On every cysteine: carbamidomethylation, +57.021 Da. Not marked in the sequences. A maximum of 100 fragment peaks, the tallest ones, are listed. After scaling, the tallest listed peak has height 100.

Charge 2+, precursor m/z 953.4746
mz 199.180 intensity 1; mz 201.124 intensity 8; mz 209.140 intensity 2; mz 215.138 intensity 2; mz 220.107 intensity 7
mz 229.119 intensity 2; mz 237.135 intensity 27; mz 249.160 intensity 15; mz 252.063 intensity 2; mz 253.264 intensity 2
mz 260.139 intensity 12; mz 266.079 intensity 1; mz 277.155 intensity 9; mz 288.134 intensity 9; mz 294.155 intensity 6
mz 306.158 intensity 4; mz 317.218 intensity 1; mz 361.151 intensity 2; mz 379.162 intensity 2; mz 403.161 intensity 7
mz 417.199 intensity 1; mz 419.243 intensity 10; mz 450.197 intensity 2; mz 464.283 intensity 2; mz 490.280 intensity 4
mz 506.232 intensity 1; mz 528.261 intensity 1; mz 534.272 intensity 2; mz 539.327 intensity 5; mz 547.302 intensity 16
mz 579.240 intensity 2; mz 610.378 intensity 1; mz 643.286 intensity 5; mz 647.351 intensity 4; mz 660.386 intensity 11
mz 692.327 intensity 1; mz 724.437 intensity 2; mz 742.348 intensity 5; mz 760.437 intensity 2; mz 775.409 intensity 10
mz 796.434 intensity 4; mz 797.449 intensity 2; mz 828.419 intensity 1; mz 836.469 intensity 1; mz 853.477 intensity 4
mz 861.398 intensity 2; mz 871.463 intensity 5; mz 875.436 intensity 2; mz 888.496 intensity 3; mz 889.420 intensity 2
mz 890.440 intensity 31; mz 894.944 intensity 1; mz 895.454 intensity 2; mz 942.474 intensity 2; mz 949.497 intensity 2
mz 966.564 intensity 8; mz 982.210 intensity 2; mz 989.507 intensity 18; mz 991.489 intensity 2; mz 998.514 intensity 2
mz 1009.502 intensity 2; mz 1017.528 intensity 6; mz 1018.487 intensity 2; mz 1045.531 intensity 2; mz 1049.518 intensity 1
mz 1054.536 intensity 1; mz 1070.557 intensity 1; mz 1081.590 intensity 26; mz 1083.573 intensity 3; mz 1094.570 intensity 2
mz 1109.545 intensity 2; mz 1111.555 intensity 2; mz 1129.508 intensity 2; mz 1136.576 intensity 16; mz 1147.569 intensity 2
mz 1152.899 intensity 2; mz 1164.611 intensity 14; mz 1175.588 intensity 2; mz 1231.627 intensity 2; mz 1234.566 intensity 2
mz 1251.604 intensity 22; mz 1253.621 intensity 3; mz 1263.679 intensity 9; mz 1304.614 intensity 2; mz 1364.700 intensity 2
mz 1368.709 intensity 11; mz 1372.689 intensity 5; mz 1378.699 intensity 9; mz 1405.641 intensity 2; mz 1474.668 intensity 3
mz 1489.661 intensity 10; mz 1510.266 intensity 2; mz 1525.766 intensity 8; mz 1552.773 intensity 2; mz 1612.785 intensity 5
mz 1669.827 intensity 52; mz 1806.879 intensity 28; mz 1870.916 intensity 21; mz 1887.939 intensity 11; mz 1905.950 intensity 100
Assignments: y(2) at 306.158, y(3) at 419.243, y(4) at 534.272, y(5) at 647.351, y(6) at 760.437, y(7) at 888.496, y(8) at 1017.528, y(9) at 1164.611, y(10) at 1263.679, y(11) at 1378.699, y(12) at 1525.766, y(13) at 1612.785, y(14) at 1669.827, y(15) at 1806.879, b(2) at 237.135, b(3) at 294.155, b(5) at 528.261, b(6) at 643.286, b(7) at 742.348, b(8) at 889.420, b(12) at 1372.689, y(7)-NH3 at 871.463, y(9)-NH3 at 1147.569, y(15)-H2O++ at 894.944, b(10)-NH3 at 1129.508, a(2) at 209.140, p at 1905.950
Assignment: VHGSFDVFEQIIDLMR, high, 90%
Modified residues: none
Precursor mass error: -5.7 ppm
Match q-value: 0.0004
Source protein: Nuclear pore complex protein Nup85 (NEMVEDRAFT_v1g30774, A7RUI7)

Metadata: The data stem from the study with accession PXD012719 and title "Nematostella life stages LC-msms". Biological source: Nematostella vectensis. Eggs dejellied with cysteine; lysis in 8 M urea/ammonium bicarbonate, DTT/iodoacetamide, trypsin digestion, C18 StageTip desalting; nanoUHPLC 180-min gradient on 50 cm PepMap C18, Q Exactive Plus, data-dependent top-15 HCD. The proteins had been digested by trypsin. The software merged each recognised isotope cluster into one peak at charge 1.